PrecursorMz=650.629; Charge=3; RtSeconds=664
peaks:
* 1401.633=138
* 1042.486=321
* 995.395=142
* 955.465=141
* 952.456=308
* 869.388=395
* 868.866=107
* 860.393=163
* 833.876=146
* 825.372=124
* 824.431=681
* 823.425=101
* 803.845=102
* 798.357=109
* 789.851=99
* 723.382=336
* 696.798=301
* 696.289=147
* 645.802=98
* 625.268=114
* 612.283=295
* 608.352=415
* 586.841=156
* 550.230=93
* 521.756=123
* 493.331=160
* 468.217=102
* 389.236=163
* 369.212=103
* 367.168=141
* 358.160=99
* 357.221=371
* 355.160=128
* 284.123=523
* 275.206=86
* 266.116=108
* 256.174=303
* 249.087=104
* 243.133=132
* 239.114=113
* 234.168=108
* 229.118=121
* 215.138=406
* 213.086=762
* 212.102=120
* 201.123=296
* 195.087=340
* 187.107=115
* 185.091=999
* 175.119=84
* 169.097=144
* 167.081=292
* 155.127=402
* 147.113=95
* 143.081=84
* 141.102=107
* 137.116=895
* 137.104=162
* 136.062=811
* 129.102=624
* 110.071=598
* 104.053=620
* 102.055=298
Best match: DPAAGHTEESMTDDK[Label:13C(6)15N(2)]TTK[Label:13C(6)15N(2)]
Probability correct: 99%
Could also be: -
Mods: a heavy SILAC label on K15 and a heavy SILAC label on K18; Elemental formula: C65[13C]12H124N18[15N]4O34S; Matched intensity: 67%; Taxon: Homo sapiens; Order not fixed by the main ion series: G5-H6, T7-E9
Annotation:
immonium E	102.055
immonium M	104.053
immonium H	110.071
y1-18	137.116
int. PA-28	141.102
int. AA	143.081
y1	155.127
int. PA	169.097
a2	185.091
int. GH	195.087
b2	213.086
int. HT	239.114
y2	256.174
b3-18	266.116
b3	284.123
b4	355.160
y3	357.221
int. DDK[Label:13C(6)15N(2)]	367.168
int. TDDK[Label:13C(6)15N(2)]	468.217
y4	493.331
y9^2	521.756
y5	608.352
y17^3	612.283
y6	723.382
y14-17^2	789.851
y14^2	798.357
y7	824.431
y15-17^2	825.372
y15^2	833.876
y16-18^2	860.393
y16^2	869.388
y8	955.465
b10	995.395
y9	1042.486
y12	1401.633

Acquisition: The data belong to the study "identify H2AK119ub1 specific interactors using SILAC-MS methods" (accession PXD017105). The sample comes from Homo sapiens. The sample: strain: HEK293T; material: nuclear extract pull-down; extract: mononucleosome pull-down, in-gel digest; bait: H2AK119ub1 mononucleosome and unmodified H2A mononucleosome mixed. The digest was prepared with trypsin. Data were collected with HCD fragmentation on Q Exactive.